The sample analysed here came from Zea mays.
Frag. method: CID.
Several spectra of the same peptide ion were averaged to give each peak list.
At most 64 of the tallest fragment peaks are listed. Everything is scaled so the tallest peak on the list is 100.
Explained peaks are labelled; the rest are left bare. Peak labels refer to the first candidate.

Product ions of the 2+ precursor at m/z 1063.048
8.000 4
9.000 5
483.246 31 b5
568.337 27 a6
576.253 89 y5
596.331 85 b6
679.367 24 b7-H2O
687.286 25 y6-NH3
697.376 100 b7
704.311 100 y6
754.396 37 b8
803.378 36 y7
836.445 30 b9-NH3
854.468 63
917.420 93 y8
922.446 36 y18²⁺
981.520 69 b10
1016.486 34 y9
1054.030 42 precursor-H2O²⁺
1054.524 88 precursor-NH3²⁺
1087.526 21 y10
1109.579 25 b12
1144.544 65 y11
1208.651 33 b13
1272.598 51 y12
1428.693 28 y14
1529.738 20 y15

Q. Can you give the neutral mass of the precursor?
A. A neutral mass of 2124.081 Da follows from (m/z − 1.00728) × 2.

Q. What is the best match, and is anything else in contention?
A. APISNLTGVQGAVNVQGEDQK (very high, 99%)

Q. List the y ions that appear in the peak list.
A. y5, y6, y7, y8, y9, y10, y11, y12, y14, y15 and y18.